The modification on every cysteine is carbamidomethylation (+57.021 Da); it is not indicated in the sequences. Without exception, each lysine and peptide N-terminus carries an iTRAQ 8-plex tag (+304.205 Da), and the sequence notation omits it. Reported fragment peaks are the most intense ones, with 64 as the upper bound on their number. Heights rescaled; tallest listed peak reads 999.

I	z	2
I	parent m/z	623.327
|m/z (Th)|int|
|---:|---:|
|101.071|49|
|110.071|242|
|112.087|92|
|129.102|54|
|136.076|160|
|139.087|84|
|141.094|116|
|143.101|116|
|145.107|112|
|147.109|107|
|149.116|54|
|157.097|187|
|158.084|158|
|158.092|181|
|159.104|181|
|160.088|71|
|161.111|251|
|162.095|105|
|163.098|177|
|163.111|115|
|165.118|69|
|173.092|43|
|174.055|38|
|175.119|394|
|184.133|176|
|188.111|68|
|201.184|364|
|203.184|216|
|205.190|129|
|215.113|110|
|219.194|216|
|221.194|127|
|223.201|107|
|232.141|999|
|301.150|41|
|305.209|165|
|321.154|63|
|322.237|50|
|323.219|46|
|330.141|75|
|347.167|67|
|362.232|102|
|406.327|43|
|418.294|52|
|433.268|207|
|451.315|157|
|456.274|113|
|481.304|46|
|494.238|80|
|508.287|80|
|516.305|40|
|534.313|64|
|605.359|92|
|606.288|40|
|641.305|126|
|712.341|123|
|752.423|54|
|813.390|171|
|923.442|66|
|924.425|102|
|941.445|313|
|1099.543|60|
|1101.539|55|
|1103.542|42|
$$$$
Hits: {"QTAFFDGR": "very high"}
Mods: only the fixed ones | Chemical formula: C49[13C]7H84N15[15N]O16 | Theoretical neutral mass: 1244.6456 Da | Matched intensity: 36% | Protein match: SGF29 C-terminal domain-containing protein (PHATRDRAFT_47951, B7G5H0) | Species: Phaeodactylum tricornutum | Neutral mass: 1244.639 Da
Assigned peaks:
175.119	y1
232.141	y2
347.167	y3
494.238	y4
641.305	y5
321.154	y5^2
712.341	y6
813.390	y7
433.268	b1
534.313	b2
605.359	b3
752.423	b4
158.092	y1-NH3
215.113	y2-NH3
330.141	y3-NH3
516.305	b2-H2O
101.071	imm Q
112.087	imm R-NH3

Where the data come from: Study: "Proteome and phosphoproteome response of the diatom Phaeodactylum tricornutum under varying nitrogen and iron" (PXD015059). Organism(s): Phaeodactylum tricornutum. Recorded for this sample: material: cells. The proteins had been digested by trypsin. Data acquired on LTQ Orbitrap Velos.